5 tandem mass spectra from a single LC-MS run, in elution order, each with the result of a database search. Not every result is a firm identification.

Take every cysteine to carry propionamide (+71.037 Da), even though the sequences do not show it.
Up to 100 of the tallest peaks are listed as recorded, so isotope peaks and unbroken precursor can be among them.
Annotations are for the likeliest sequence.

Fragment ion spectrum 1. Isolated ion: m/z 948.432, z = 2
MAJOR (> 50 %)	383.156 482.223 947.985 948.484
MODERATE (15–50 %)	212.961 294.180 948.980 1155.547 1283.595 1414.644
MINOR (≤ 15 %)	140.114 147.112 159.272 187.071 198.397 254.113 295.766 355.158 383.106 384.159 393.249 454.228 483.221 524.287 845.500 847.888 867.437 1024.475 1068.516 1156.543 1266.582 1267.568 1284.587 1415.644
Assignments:
- y1, 147.112
- y2, 294.180
- y3, 393.249
- y4, 524.287
- y7, 867.437
- y9, 1068.516
- y10, 1155.547
- y11, 1283.595
- y12, 1414.644
- b3, 254.113
- b4, 383.156
- b5, 482.223
- y11-NH3, 1266.582
- a4, 355.158
- a5, 454.228
- int(GE), 187.071
- b4 isotope, 384.159
- y10 isotope, 1156.543
- y11 isotope, 1284.587
- y12 isotope, 1415.644
Proposed peptide: VN[-17.0265]GEVMQSSNTNQMVFK
Confidence in the match: 0.70

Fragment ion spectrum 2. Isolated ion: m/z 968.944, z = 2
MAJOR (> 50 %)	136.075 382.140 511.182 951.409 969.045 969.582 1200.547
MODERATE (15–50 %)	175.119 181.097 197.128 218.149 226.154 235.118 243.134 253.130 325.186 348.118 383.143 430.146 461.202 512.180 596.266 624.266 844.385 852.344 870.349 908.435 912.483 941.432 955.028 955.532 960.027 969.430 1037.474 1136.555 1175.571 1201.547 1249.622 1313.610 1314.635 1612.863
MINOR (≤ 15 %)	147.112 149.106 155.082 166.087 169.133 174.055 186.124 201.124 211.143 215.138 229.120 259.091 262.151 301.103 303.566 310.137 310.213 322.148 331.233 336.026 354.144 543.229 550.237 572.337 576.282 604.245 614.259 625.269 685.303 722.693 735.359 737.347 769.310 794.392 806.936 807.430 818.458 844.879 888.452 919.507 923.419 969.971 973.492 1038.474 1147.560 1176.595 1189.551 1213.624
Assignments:
- y1, 147.112
- y2, 218.149
- y3, 331.233
- y8, 908.435
- y9, 1037.474
- y10, 1200.547
- y11, 1313.610
- b2, 382.140
- b3, 511.182
- b4, 624.266
- b5, 737.347
- y2-NH3, 201.124
- y11-CH4SO, 1249.622
- a2, 354.144
- a4, 596.266
- int(W[+31.9898]EL), 461.202
- immonium Y, 136.075
- b2 isotope, 383.143
- b4 isotope, 625.269
- y9 isotope, 1038.474
- y10 isotope, 1201.547
Proposed peptide: YW[+31.9898]ELIYEDSM[+15.9949]DLIAK
Confidence in the match: 0.90
Share of listed intensity explained: 33%

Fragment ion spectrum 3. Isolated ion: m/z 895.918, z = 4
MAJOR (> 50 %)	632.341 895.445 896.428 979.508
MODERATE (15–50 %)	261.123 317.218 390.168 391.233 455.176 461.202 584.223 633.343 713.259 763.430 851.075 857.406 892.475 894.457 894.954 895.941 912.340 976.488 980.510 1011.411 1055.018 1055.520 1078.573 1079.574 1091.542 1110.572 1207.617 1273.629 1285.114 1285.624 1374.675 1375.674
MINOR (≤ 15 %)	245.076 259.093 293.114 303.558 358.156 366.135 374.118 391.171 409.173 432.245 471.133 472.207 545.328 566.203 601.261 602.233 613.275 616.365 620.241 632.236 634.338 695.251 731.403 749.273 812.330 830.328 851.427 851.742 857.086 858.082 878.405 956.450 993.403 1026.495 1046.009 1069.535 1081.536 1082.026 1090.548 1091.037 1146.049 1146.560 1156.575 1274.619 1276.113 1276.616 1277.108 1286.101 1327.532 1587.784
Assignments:
- y3, 391.233
- y6, 632.341
- y7, 731.403
- y11, 1110.572
- y12, 1273.629
- y13, 1374.675
- y15, 1587.784
- y19^2+, 1026.495
- y20^2+, 1055.018
- y21^2+, 1090.548
- y24^2+, 1285.114
- y24^3+, 857.086
- b6, 620.241
- b7, 749.273
- b8, 912.340
- b9, 1011.411
- y9-NH3, 979.508
- y20-H2O^2+, 1046.009
- y21-H2O^2+, 1081.536
- y22-H2O^2+, 1146.049
- y22-NH3^2+, 1146.560
- y24-H2O^2+, 1276.113
- b6-H2O, 602.233
- b9-H2O, 993.403
- int(PY), 261.123
- int(EY), 293.114
- int(PYE), 390.168
- int(GTYS), 409.173
- int(PYEA), 461.202
- int(PYE) isotope, 391.171
- y6 isotope, 633.343
- y9-NH3 isotope, 980.510
- y20^2+ isotope, 1055.520
- y24-H2O^2+ isotope, 1276.616
- y24-H2O^2+ 2nd isotope, 1277.108
- y24^2+ isotope, 1285.624
- y13 isotope, 1375.674
Proposed peptide: DGSCSVEYVPYEAGTYSLNVTYGGHQVPGSPFK with an M+1 precursor
Confidence in the match: 0.90
Share of listed intensity explained: 47%

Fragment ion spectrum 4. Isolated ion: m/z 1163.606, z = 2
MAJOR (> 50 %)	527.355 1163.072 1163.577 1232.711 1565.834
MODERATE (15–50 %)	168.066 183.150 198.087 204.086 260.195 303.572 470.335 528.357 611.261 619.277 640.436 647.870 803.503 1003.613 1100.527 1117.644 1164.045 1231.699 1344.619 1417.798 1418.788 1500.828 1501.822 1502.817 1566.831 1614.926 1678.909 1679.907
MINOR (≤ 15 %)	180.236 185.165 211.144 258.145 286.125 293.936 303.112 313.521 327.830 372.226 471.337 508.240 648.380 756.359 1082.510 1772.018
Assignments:
- y2, 260.195
- y4, 470.335
- y5, 527.355
- y6, 640.436
- y7, 803.503
- y9, 1003.613
- y10, 1117.644
- y11, 1231.699
- y13, 1417.798
- b3, 303.112
- y14-CH4SO, 1500.828
- b14-CH4SO, 1344.619
- int(TGV), 258.145
- y5 isotope, 528.357
- y11 isotope, 1232.711
- y14-CH4SO isotope, 1501.822
- y14-CH4SO 2nd isotope, 1502.817
Proposed peptide: GCASTGVIM[+15.9949]SVNNSLYLGPILK with an M+2 precursor
Confidence in the match: 0.80
Alternatives: GCASTGVIM[+15.9949]SVN[+0.9840]NSLYLGPILK with an M+1 precursor (confidence 0.05)
A deamidated peptide is hard to tell from a heavier isotope of the unmodified one.

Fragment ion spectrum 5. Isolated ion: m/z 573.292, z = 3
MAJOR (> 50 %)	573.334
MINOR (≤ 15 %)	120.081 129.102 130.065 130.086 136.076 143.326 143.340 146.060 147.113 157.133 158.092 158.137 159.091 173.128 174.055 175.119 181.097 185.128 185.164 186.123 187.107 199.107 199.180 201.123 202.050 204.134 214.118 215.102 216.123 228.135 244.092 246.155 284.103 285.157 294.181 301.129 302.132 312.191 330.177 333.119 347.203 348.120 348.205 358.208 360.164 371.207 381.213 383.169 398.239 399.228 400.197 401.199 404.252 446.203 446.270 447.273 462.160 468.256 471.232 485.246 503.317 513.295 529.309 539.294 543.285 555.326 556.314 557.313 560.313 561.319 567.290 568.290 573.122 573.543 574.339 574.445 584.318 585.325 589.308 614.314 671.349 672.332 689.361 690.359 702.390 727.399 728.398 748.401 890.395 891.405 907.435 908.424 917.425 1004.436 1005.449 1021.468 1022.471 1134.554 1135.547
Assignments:
- y1, 175.119
- y2, 246.155
- y3, 347.203
- y4, 446.270
- y5, 560.313
- y6, 689.361
- y8, 1021.468
- y9, 1134.554
- b2, 185.128
- b3, 371.207
- b4, 485.246
- b5, 584.318
- y1-NH3, 158.092
- y3-NH3, 330.177
- y5-NH3, 543.285
- y6-H2O, 671.349
- y6-NH3, 672.332
- y7-NH3, 890.395
- y8-NH3, 1004.436
- a2, 157.133
- p-H2O^3+, 567.290
- int(VT-CO), 173.128
- int(NV-CO), 186.123
- int(VT), 201.123
- int(NV), 214.118
- int(IN), 228.135
- int(EN), 244.092
- int(WN), 301.129
- int(NW[+31.9898]), 333.119
- int(W[+31.9898]E), 348.120
- int(WNV), 400.197
- int(INW[+31.9898]), 446.203
- int(NW[+31.9898]E), 462.160
- immonium W, 159.091
- a2 isotope, 158.137
- int(WN) isotope, 302.132
- y3 isotope, 348.205
- int(WNV) isotope, 401.199
- y4 isotope, 447.273
- y5 isotope, 561.319
- b5 isotope, 585.325
- y6 isotope, 690.359
- y7-NH3 isotope, 891.405
- y8 isotope, 1022.471
- y9 isotope, 1135.547
Proposed peptide: AIWNVINW[+31.9898]ENVTAR
Confidence in the match: 0.90
Share of listed intensity explained: 33%

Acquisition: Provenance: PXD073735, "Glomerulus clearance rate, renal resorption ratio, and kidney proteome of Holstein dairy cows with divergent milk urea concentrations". The biological source of the sample is Bos taurus. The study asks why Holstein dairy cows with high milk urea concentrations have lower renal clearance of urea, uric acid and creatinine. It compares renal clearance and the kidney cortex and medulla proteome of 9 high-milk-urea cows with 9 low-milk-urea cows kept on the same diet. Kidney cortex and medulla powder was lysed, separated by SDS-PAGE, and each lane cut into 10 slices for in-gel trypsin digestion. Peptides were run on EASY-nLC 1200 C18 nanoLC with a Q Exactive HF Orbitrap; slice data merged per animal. Sample details: strain: German Holstein; material: kidney cortex and medulla; medium: total mixed ration, 15% crude protein. The peptides come from proteins digested with trypsin. The measurements were made on Q Exactive HF.